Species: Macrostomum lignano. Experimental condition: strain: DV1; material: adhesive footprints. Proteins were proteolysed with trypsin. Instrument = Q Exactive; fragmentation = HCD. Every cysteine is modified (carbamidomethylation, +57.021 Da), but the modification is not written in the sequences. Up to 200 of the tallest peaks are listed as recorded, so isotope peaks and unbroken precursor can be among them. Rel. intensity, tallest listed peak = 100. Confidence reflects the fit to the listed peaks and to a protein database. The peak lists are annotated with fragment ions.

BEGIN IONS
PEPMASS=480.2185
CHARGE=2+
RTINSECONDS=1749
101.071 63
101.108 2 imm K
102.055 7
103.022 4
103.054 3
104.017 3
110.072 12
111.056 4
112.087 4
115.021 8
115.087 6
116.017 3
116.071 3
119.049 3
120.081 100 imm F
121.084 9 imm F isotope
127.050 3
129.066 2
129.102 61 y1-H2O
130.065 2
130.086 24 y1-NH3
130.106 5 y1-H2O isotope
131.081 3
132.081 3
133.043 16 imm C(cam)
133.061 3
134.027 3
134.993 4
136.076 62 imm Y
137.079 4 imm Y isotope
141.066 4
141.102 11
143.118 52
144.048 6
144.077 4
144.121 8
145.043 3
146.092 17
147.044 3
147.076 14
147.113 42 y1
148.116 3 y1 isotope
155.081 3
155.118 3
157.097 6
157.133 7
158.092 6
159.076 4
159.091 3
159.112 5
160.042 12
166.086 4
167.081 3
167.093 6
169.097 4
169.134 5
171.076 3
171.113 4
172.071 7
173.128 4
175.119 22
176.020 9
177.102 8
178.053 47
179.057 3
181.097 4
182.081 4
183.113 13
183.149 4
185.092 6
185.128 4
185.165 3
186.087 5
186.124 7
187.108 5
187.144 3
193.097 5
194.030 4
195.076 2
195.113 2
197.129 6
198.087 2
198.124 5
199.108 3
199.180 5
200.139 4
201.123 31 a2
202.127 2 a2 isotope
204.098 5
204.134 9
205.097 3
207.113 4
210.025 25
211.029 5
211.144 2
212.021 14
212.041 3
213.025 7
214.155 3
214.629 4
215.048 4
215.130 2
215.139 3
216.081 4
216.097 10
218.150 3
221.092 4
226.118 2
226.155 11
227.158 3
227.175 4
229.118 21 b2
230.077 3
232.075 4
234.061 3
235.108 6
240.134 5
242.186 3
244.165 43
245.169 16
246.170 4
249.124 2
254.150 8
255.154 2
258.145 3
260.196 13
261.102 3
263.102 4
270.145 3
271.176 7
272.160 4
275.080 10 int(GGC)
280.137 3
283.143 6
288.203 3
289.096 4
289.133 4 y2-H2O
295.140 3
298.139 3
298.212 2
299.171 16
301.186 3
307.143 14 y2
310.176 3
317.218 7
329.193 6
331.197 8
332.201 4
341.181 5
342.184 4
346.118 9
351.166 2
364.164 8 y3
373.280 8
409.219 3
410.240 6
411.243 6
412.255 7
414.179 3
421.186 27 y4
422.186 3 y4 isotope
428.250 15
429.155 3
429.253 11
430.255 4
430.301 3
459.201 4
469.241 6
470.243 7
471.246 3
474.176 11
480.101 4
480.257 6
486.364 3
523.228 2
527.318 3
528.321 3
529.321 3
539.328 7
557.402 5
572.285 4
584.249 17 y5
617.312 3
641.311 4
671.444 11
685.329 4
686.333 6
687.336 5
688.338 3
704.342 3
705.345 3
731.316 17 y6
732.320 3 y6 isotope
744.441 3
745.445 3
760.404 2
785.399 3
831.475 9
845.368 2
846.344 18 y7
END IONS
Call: IDFYGGCK
Posterior probability: 0.99
Modified residues: only the fixed ones | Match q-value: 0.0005 | Protein match: VWFA domain-containing protein (BOX15_Mlig022224g1, A0A267GJ37) | Residues: 749-756 | Measured neutral mass: 958.422 Da | Residues the ladder does not order: none